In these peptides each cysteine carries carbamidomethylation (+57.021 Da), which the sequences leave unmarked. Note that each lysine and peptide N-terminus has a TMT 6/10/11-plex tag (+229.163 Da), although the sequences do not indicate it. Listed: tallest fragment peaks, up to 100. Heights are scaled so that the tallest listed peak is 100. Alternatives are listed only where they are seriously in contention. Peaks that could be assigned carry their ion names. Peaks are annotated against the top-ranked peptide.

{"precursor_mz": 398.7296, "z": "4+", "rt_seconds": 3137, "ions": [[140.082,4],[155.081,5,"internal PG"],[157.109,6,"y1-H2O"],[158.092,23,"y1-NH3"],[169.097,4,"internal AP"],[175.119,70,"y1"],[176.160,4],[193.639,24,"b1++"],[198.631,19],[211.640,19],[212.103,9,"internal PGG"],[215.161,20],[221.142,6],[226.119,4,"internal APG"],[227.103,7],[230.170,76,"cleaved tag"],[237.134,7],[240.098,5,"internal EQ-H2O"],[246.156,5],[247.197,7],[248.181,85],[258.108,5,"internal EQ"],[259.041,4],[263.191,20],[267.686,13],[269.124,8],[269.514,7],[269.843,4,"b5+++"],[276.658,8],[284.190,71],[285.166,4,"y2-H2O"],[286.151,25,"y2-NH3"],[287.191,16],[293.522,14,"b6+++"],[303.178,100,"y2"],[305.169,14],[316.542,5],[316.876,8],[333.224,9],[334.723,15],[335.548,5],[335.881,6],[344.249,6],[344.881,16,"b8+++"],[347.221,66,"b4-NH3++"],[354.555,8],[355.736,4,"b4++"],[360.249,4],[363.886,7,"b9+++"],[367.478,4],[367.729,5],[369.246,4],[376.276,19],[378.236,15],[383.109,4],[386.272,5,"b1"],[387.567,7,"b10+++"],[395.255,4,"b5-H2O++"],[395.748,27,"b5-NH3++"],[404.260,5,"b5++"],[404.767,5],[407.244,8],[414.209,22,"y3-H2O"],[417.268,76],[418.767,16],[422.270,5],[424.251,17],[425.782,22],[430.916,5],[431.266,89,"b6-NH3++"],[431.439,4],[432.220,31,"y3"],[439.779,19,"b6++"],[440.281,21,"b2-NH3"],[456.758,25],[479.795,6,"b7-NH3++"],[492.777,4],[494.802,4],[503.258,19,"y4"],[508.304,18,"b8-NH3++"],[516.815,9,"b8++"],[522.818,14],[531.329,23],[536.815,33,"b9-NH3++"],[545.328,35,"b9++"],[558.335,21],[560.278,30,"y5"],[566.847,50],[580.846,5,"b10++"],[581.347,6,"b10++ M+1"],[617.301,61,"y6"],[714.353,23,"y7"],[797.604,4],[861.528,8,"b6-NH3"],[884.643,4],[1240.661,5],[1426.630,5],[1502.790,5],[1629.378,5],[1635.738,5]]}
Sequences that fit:
- RAPRPAPGGAEQR | very high
PTMs: only the fixed ones | Formula: C64[13C]4H115N24[15N]O19 | Theoretical neutral mass: 1590.8906 Da | Error: -0.8 ppm | Share of listed intensity explained: 55% | Cleavages seen: 10 of 12 | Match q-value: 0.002 | From protein: Endonuclease domain-containing 1 protein (ENDOD1, O94919) | Residues: 82-94 | Protein's organism: Homo sapiens | Peptide ends: one end was not made by the enzyme

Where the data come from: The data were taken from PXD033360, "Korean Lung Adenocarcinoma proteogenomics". Sample: Homo sapiens. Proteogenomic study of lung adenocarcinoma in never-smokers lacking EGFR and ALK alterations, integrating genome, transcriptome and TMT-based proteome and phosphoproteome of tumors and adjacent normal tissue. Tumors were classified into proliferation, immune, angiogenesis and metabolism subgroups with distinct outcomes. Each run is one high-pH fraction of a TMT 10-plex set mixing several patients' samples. Sample details: material: lung tissue; clinical group: never-smoker lung adenocarcinoma without EGFR or ALK alteration; extract: tryptic peptides, high-pH reversed-phase fraction, global proteome; fraction: 2. The enzyme used for digestion was trypsin. The peptide ions were fragmented by HCD; the mass spectrometer was Q Exactive.